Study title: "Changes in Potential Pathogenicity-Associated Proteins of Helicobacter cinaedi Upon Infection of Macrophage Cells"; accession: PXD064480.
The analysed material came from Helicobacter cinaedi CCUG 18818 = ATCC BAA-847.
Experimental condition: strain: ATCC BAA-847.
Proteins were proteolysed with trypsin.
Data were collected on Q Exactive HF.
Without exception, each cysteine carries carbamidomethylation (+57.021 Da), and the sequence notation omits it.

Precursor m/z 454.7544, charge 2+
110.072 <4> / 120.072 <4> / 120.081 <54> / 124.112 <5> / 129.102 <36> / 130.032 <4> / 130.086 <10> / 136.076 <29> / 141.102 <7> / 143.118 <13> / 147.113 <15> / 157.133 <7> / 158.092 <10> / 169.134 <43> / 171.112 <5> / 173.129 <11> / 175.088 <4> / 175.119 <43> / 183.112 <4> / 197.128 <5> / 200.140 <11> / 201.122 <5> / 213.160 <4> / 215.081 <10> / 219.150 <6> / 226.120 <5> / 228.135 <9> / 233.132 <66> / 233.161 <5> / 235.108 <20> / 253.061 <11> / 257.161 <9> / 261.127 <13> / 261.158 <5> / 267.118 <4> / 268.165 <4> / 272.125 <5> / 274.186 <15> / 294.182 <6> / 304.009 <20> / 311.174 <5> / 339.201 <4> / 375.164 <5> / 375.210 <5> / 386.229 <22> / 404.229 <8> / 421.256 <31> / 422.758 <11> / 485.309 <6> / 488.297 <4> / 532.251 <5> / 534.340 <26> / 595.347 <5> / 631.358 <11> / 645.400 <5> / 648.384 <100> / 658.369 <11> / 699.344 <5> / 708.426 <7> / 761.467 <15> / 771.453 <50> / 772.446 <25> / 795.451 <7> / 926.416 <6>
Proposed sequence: M(+15.99)INIFVR (confidence 99%)
Calculated mass: 907.4950 Da
Precursor mass error: -0.8 ppm
Taxon: Helicobacter cinaedi
Observed mass: 907.494 Da
Assigned peaks: 120.08 [F immonium], 158.09 [y1-NH3], 175.12 [y1], 197.13 [b2-CH4SO], 200.14 [int IN-CO], 228.14 [int IN], 233.13 [a2], 257.16 [y2-NH3], 261.13 [b2], 261.16 [int IF], 274.19 [y2], 311.17 [b3-CH4SO], 404.23 [y3-NH3], 421.26 [y3], 422.76 [prec-CH4SO^2], 534.34 [y4], 631.36 [y5-NH3], 648.38 [y5], 761.47 [y6]